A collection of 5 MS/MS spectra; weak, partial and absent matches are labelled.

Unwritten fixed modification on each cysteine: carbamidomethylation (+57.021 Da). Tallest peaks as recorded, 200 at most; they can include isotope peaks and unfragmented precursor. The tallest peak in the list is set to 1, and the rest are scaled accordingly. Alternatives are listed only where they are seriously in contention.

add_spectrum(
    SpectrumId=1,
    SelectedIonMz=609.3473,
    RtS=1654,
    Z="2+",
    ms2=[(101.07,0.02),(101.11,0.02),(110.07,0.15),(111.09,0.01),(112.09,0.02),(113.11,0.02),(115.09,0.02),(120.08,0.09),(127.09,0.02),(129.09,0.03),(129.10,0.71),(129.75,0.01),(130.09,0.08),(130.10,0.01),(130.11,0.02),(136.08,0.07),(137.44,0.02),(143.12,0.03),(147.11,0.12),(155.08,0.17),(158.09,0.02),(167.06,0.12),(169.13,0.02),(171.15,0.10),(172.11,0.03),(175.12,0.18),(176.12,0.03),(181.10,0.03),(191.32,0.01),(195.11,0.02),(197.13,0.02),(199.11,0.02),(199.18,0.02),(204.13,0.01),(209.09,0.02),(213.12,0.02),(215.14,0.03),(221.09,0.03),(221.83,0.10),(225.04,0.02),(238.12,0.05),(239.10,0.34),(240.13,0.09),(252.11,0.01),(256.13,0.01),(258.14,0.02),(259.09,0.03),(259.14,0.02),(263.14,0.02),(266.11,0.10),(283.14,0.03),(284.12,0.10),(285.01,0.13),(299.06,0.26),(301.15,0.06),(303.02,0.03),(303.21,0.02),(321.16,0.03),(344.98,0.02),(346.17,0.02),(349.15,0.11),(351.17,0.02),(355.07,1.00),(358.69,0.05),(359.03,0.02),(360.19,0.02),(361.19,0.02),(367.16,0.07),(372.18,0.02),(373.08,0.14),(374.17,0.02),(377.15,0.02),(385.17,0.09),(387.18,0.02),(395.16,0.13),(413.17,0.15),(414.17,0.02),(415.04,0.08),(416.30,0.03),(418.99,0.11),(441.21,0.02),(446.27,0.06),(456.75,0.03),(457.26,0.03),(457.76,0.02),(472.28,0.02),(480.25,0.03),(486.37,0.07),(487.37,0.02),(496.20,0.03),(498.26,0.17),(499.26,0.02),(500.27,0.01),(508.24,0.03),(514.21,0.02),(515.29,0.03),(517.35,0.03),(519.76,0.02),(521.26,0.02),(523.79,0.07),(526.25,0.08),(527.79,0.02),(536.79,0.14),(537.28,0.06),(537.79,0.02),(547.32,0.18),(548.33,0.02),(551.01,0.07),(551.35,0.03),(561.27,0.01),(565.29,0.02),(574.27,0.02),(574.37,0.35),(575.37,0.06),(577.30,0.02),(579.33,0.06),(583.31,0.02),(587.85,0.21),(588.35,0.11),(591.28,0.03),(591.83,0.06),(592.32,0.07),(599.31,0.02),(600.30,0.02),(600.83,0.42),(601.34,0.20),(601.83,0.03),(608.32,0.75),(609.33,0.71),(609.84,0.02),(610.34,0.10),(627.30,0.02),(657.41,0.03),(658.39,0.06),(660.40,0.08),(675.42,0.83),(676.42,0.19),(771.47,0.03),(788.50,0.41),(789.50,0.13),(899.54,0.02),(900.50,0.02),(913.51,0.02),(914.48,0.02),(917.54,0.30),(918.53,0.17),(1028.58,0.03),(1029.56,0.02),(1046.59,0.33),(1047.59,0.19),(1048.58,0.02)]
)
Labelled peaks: 147.11 y1, 303.21 y2, 416.30 y3, 517.35 y4, 574.37 y5, 675.42 y6, 788.50 y7, 917.54 y8, 1046.59 y9, 523.79 y9^2, 172.11 b1, 301.15 b2, 129.10 y1-H2O, 130.09 y1-NH3, 657.41 y6-H2O, 658.39 y6-NH3, 771.47 y7-NH3, 899.54 y8-H2O, 1028.58 y9-H2O, 1029.56 y9-NH3, 283.14 b2-H2O, 284.12 b2-NH3, 413.17 b3-NH3, 526.25 b4-NH3, 627.30 b5-NH3, 600.83 prec-NH3^2, 372.18 internal EEI, 101.11 imm. K, 112.09 imm. R-NH3, 414.17 b3-NH3 isotope, 575.37 y5 isotope, 601.34 prec-NH3^2 isotope, 676.42 y6 isotope, 789.50 y7 isotope, 1047.59 y9 isotope
Possible sequences: {"[+43.0058]-KEEITGTLRK": "very strong"}

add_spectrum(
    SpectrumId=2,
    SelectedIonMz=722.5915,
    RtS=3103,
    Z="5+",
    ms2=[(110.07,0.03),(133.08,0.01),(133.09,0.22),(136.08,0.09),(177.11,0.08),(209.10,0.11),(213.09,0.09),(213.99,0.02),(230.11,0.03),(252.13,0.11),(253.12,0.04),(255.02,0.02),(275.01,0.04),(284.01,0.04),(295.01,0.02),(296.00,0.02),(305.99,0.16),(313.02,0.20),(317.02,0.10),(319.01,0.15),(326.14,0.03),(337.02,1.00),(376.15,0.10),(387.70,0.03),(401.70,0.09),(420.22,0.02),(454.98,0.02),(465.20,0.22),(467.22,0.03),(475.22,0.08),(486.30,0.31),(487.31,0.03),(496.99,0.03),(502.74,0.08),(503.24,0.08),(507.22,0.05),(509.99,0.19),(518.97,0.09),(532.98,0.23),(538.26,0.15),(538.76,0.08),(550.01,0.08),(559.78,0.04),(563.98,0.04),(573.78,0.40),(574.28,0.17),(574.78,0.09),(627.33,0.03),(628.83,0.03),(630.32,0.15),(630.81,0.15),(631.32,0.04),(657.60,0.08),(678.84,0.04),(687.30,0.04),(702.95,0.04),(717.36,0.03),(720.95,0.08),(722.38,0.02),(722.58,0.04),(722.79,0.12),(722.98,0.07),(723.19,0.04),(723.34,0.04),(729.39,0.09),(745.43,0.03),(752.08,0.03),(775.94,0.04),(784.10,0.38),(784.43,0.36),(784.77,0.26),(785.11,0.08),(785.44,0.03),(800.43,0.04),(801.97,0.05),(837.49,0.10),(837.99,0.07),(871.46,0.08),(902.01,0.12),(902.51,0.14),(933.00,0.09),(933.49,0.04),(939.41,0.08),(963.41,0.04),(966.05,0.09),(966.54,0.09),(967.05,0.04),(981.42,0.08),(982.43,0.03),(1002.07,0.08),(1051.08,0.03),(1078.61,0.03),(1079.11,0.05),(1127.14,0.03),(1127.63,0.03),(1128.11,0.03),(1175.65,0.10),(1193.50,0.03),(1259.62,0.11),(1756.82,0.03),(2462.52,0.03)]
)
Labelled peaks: 486.30 y4, 729.39 y7, 800.43 y8, 871.46 y9, 745.43 y14^2, 801.97 y15^2, 837.49 y16^2, 902.01 y17^2, 966.05 y18^2, 1078.61 y21^2, 1127.14 y22^2, 1175.65 y23^2, 784.10 y23^3, 209.10 b2, 401.70 b8^2, 467.22 b9^2, 502.74 b10^2, 538.26 b11^2, 573.78 b12^2, 1259.62 b13, 630.32 b13^2, 678.84 b14^2, 252.13 internal PPG, 420.22 internal PPGPA, 110.07 imm. H, 487.31 y4 isotope, 503.24 b10^2 isotope, 538.76 b11^2 isotope, 574.28 b12^2 isotope, 574.78 b12^2 2nd isotope, 784.43 y23^3 isotope, 784.77 y23^3 2nd isotope, 785.11 y23^3 3rd isotope, 837.99 y16^2 isotope, 902.51 y17^2 isotope, 966.54 y18^2 isotope, 967.05 y18^2 2nd isotope, 1079.11 y21^2 isotope, 1127.63 y22^2 isotope
Possible sequences: {"AHGNTALHMAAALPPGPAQEAIVRHLLAAGADPTLR": "very strong"}

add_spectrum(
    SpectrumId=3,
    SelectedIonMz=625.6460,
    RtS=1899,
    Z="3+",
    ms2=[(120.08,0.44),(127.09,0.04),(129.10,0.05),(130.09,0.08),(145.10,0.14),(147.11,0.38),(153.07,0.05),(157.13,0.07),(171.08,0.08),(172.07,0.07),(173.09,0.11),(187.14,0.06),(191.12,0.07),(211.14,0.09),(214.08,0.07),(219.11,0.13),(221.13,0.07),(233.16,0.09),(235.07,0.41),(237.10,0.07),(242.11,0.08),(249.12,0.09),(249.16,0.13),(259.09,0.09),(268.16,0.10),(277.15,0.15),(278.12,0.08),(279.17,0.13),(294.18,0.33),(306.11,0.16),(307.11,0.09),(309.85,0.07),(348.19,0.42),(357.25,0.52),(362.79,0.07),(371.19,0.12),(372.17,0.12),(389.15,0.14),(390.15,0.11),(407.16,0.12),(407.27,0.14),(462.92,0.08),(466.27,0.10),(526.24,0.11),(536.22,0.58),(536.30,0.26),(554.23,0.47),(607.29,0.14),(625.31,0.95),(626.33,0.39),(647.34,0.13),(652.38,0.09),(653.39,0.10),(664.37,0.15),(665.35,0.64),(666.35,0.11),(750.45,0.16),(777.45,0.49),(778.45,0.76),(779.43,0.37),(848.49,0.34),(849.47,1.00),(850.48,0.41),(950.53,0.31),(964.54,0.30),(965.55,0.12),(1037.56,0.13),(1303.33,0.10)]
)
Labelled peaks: 147.11 y1, 294.18 y2, 407.27 y3, 536.30 y4, 665.35 y5, 849.47 y7, 950.53 y8, 1037.56 y9, 306.11 b3, 407.16 b4, 554.23 b5, 129.10 y1-H2O, 130.09 y1-NH3, 277.15 y2-NH3, 647.34 y5-H2O, 389.15 b4-H2O, 536.22 b5-H2O, 278.12 a3, 526.24 a5, 145.10 internal TA-CO, 172.07 internal GN, 173.09 internal TA, 221.13 internal TF-CO, 249.12 internal TF, 259.09 internal Q[+0.9840]E, 372.17 internal IQ[+0.9840]E, 120.08 imm. F, 666.35 y5 isotope, 850.48 y7 isotope
Possible sequences: {"MSSTFIGNSTAIQ[+0.9840]ELFK": "very strong"}

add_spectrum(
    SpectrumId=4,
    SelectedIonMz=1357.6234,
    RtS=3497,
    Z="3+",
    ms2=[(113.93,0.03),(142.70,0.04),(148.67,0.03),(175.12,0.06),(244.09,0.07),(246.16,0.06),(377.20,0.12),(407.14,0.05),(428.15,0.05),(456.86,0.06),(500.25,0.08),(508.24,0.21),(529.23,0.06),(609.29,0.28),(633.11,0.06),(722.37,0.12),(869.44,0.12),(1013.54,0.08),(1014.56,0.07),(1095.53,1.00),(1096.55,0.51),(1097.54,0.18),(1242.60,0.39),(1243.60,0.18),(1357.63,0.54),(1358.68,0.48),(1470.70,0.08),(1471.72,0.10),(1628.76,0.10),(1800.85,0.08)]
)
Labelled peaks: 175.12 y1, 246.16 y2, 377.20 y3, 508.24 y4, 609.29 y5, 722.37 y6, 869.44 y7, 1095.53 y9, 1242.60 y10, 500.25 b5, 244.09 internal QD, 1096.55 y9 isotope, 1097.54 y9 2nd isotope, 1243.60 y10 isotope
Possible sequences: {"SLGQNPTEAELQDMINEVDADGNGTIDFPEFLTMMAR selected as M+1": "weak", "SLGQNPTEAELQDMINEVDADGN[+0.9840]GTIDFPEFLTMMAR": "very weak"}

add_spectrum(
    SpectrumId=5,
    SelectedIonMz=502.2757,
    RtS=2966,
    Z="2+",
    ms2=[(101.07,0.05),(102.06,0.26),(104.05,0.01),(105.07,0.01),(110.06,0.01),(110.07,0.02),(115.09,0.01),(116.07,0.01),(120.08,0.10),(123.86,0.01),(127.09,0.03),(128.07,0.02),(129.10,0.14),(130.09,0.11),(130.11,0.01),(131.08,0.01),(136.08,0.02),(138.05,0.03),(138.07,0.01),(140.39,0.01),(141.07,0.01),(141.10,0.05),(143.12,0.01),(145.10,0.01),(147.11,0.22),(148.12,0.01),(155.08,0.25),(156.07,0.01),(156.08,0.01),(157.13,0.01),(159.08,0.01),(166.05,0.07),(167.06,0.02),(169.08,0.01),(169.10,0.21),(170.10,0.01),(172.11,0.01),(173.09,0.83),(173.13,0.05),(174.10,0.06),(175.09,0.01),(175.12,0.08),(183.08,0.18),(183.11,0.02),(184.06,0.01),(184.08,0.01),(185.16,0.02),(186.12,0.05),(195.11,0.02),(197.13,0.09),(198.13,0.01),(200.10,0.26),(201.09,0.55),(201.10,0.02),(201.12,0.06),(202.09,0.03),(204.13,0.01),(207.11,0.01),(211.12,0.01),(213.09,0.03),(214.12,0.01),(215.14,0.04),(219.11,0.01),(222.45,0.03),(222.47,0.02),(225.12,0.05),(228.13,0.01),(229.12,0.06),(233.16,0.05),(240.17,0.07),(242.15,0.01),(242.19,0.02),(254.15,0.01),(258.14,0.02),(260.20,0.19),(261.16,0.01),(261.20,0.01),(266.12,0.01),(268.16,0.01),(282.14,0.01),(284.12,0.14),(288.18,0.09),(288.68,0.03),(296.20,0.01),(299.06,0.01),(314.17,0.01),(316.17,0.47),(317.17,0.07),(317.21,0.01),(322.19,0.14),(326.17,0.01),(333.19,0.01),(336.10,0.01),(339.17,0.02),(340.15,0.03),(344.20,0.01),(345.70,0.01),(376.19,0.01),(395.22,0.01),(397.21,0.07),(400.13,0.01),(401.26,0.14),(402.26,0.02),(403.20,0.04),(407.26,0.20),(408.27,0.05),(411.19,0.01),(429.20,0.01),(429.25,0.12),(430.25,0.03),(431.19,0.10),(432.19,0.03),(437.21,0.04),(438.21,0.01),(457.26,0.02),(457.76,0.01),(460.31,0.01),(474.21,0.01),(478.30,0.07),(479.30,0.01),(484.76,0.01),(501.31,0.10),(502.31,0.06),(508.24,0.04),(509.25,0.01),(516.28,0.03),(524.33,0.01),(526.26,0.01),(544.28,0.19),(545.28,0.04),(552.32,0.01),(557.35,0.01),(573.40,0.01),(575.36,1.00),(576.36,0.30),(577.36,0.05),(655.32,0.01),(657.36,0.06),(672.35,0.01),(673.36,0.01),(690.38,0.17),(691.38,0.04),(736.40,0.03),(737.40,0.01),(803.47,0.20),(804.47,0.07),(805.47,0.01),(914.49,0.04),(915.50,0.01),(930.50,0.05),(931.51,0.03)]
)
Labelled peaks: 147.11 y1, 260.20 y2, 407.26 y3, 478.30 y4, 575.36 y5, 288.18 y5^2, 690.38 y6, 345.70 y6^2, 803.47 y7, 201.09 b2, 314.17 b3, 429.20 b4, 129.10 y1-H2O, 130.09 y1-NH3, 242.19 y2-H2O, 673.36 y6-NH3, 914.49 y8-H2O, 183.08 b2-H2O, 184.06 b2-NH3, 411.19 b4-H2O, 508.24 b5-H2O, 173.09 a2, 141.10 internal PA-CO, 169.10 internal PA, 213.09 internal DP, 219.11 internal AF, 229.12 internal LD, 233.16 internal FI-CO, 261.16 internal FI, 284.12 internal DPA, 316.17 internal PAF, 397.21 internal LDPA, 429.25 internal PAFI, 431.19 internal DPAF, 120.08 imm. F, 130.11 y1-H2O isotope, 148.12 y1 isotope, 170.10 internal PA isotope, 174.10 a2 isotope, 184.08 b2-H2O isotope, 202.09 b2 isotope, 261.20 y2 isotope, 288.68 y5^2 isotope, 317.17 internal PAF isotope, 408.27 y3 isotope, 432.19 internal DPAF isotope, 479.30 y4 isotope, 509.25 b5-H2O isotope, 576.36 y5 isotope, 577.36 y5 2nd isotope, 691.38 y6 isotope, 804.47 y7 isotope, 915.50 y8-H2O isotope
Possible sequences: {"AQ[+0.9840]LDPAFIK": "very strong"}

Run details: The sample derives from Homo sapiens. The proteins had been digested by trypsin. MS/MS fragmentation: HCD.